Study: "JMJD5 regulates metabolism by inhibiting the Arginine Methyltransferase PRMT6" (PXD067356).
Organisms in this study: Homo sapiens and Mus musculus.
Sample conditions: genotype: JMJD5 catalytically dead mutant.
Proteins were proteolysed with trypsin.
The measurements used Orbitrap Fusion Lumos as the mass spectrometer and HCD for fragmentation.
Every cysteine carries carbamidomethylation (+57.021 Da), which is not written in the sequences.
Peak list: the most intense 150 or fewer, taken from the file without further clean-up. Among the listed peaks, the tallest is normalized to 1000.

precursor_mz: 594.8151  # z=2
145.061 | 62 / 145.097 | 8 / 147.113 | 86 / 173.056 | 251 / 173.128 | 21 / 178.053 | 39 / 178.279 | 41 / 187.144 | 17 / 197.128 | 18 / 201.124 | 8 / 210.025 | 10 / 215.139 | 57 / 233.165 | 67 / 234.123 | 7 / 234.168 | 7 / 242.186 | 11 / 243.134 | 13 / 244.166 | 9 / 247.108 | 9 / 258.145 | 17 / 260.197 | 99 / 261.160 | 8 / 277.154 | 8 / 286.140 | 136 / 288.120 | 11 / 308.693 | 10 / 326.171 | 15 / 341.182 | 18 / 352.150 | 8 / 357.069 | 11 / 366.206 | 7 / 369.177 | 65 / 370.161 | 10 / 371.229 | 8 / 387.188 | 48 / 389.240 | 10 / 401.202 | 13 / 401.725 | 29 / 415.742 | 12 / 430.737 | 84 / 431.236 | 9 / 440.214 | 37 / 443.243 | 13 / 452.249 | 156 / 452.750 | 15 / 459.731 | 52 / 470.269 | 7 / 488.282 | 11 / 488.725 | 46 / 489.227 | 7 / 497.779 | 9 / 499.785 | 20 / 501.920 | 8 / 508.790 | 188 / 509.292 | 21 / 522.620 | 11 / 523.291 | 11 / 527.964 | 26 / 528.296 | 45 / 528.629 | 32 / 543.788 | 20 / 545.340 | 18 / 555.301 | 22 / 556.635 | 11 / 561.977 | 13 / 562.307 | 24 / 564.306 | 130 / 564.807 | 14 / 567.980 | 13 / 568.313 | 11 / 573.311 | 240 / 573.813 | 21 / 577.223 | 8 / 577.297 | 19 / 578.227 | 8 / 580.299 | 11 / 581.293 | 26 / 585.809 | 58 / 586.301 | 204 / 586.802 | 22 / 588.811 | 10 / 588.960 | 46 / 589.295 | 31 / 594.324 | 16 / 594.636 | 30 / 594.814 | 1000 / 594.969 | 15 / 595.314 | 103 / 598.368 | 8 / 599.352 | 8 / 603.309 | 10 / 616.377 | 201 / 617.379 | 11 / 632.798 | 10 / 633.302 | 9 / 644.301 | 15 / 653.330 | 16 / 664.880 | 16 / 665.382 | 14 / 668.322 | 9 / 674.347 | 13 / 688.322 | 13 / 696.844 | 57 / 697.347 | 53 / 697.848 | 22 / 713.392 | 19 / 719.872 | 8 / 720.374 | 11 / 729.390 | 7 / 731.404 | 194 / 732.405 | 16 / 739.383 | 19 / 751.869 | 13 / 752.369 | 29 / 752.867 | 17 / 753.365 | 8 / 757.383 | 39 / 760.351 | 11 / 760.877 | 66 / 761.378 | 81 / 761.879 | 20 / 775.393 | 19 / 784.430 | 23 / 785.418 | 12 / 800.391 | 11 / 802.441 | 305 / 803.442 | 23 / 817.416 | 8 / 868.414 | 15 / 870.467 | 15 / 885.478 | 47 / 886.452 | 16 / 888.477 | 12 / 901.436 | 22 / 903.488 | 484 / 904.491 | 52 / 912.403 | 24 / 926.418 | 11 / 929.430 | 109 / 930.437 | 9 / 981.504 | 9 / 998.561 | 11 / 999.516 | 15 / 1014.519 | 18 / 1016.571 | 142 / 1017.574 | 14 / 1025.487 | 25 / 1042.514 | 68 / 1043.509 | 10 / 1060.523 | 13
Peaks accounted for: 594.814 is prec^2+, 802.441 is y6, 586.301 is prec-17^2+, 929.430 is b7, 595.314 is prec^2+ 13C, 260.197 is y2, 147.113 is y1, 1042.514 is b8, 369.177 is b3-18, 585.809 is prec-18^2+, 387.188 is b3, 401.725 is y6^2+, 1025.487 is b8-17, 912.403 is b7-17, 803.442 is y6 13C, 784.430 is y6-18, 586.802 is prec-17^2+ 13C, 901.436 is a7, 1014.519 is a8, 545.340 is y4, 258.145 is b2, 1060.523 is y8, 785.418 is y6-17, 800.391 is b6, 242.186 is y2-18, 370.161 is b3-17, 1043.509 is b8 13C, 389.240 is y3, 930.437 is b7 13C, 371.229 is y3-18
Best hit: KEEEQREIK (98%)
Monoisotopic mass: 1187.6146 Da; Precursor error: +0.9 ppm; Intensity explained: 36%; Bonds covered: 7 of 8; From protein: UBX domain-containing protein 4 (UBXN4, Q92575); Residues: 215-223; Species: Homo sapiens; Precursor neutral mass: 1187.616 Da